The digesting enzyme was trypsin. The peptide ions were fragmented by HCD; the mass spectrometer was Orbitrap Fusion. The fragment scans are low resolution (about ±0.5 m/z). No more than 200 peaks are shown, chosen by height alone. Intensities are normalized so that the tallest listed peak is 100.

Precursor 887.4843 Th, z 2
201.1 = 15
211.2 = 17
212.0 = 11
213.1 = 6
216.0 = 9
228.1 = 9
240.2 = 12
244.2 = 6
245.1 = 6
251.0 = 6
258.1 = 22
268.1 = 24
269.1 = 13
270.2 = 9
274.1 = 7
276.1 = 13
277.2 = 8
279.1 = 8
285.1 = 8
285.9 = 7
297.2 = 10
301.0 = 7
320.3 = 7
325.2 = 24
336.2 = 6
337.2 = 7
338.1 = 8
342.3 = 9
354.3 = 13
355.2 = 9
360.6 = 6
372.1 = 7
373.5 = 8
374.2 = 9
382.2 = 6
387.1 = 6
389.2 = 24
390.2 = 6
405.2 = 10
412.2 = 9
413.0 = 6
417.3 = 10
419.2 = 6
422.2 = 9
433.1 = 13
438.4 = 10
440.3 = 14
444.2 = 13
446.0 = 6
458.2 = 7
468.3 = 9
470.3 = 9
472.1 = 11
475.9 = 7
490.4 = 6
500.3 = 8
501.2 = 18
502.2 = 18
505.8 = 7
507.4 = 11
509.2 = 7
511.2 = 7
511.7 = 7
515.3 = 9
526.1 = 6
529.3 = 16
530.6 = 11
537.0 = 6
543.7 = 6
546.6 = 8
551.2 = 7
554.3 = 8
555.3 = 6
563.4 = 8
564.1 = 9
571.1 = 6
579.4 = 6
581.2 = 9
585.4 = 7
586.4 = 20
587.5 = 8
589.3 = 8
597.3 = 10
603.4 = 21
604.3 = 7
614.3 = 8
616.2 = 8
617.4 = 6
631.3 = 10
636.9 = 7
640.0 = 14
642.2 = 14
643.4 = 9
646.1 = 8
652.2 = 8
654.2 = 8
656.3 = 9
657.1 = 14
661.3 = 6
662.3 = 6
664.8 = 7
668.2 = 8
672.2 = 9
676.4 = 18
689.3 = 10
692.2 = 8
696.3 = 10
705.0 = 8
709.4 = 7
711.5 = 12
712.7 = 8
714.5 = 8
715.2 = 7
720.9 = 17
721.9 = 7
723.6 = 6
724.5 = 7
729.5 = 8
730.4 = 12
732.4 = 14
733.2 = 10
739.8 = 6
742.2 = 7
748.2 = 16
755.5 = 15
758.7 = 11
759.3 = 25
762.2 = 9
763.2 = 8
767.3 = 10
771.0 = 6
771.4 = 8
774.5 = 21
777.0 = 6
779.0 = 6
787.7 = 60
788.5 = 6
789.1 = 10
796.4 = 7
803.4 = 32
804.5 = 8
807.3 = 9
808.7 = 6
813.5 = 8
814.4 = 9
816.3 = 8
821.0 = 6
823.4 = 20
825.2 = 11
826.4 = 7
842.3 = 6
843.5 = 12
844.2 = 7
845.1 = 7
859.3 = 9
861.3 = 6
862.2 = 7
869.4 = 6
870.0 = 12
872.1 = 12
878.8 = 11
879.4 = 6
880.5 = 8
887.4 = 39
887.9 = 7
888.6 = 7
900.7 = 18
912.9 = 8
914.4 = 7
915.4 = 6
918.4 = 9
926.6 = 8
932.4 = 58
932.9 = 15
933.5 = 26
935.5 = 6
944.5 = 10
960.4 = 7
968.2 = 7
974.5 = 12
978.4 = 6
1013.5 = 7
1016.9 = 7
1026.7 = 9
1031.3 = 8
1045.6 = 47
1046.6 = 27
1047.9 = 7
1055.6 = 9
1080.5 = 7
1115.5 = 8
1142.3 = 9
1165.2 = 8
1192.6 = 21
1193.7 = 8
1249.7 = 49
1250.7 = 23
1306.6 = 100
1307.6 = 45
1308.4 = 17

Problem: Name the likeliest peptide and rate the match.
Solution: SLGPLGGFIEAETLLEK
Conf.: very high, 99%

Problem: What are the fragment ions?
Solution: y12 1306.6 | y15²⁺ 787.7 | y8 932.4 | y11 1249.7 | y9 1045.6 | y12 M+1 1307.6 | y7 803.4 | y9 M+1 1046.6 | y3 389.2 | y11 M+1 1250.7 | b3 258.1 | y10 1192.6 | y5 603.4 | b2 201.1 | y6 732.4 | y2 276.1 | b3-H2O 240.2 | b5 468.3 | b4 355.2 | y7 M+1 804.5 | y10 M+1 1193.7 | a7 554.3 | y5 M+1 604.3 | y8-H2O 914.4 | b4-H2O 337.2 | y5-H2O 585.4 | y3 M+1 390.2